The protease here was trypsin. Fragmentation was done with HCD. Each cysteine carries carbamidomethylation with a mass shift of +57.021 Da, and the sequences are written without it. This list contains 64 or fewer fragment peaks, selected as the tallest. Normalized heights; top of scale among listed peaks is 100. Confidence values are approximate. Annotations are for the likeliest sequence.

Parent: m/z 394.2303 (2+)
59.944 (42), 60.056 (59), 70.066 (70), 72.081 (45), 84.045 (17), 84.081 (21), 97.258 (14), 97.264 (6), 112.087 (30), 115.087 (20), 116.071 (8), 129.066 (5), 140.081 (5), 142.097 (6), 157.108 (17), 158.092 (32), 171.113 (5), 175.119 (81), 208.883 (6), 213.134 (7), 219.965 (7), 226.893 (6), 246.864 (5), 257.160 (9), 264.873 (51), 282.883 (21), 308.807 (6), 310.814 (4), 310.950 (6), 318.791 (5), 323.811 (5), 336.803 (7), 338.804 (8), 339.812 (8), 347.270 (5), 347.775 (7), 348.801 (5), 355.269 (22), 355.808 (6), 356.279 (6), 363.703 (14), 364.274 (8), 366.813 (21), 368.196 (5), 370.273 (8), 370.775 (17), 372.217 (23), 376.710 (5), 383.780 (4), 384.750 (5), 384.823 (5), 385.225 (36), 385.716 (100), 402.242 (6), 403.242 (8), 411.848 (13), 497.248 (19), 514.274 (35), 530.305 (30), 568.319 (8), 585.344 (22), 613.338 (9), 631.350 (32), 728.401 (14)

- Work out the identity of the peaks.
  [(175.119, "y1 +R"), (402.242, "y3 +QV"), (530.305, "y5 +GA"), (631.350, "y6 +T"), (514.274, "b5"), (613.338, "b6 +V"), (157.108, "y1-H2O"), (158.092, "y1-NH3"), (257.160, "y2-NH3"), (497.248, "b5-NH3"), (585.344, "a6"), (385.225, "parent-H2O^2"), (385.716, "parent-NH3^2"), (72.081, "immonium V"), (84.045, "immonium Q-NH3"), (112.087, "immonium R-NH3")]

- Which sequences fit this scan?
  {"RTGAQVR": "98%"}

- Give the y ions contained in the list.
  y1, y3, y5 and y6.